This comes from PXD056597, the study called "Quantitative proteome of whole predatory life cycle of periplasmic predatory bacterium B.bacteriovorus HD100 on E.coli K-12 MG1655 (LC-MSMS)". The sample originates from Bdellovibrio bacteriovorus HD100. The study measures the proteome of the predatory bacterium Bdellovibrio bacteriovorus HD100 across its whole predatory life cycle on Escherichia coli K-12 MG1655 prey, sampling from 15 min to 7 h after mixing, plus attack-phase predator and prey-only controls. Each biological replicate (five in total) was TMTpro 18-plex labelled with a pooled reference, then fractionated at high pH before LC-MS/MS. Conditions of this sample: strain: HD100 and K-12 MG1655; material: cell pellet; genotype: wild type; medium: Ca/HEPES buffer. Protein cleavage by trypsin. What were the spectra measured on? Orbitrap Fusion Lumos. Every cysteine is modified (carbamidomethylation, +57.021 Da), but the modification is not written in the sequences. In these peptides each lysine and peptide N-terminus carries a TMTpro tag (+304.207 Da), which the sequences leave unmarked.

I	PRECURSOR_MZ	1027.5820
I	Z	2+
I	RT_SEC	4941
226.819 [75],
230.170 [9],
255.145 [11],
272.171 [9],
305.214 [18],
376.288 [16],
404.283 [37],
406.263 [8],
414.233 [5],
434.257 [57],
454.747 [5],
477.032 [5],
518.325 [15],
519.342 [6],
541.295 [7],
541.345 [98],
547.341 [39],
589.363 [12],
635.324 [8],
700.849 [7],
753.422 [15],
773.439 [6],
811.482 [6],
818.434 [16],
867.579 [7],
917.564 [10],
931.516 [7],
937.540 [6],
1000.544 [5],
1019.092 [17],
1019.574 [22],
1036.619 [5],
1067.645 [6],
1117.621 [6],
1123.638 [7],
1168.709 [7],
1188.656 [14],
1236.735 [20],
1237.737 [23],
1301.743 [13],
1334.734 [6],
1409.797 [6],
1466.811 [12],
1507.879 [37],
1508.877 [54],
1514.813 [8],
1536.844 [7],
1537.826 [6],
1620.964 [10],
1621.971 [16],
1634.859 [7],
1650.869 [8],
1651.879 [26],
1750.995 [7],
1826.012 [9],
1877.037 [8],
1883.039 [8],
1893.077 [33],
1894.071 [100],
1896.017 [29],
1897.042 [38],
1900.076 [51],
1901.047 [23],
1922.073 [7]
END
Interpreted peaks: {"y2": 272.171, "y5": 541.345, "y7": 753.422, "y9": 937.540, "y10": 1036.619, "y11": 1123.638, "y12": 1236.735, "y16": 1536.844, "y17": 1650.869, "b1": 404.283, "b2": 518.325, "b3": 589.363, "b6": 818.434, "b7": 931.516, "b9": 1117.621, "b10": 1188.656, "b11": 1301.743, "y2-NH3": 255.145, "y10-NH3": 1019.574, "y13-NH3": 1334.734, "b8-H2O": 1000.544, "a1": 376.288, "cleaved tag": 305.214, "y12+i": 1237.737}
Best hit: VNAGGDLSVALPDGLVPR [99%]
Modifications: only the fixed ones | Molecular formula: C84[13C]7H153N23[15N]2O28 | Monoisotopic mass: 2053.1492 Da | Precursor mass error: +0.1 ppm | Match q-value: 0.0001 | Species: Bdellovibrio bacteriovorus | Neutral mass: 2053.149 Da | Residues whose order the peaks leave open: G4-D6, P12-D13, G14-V16, P17-R18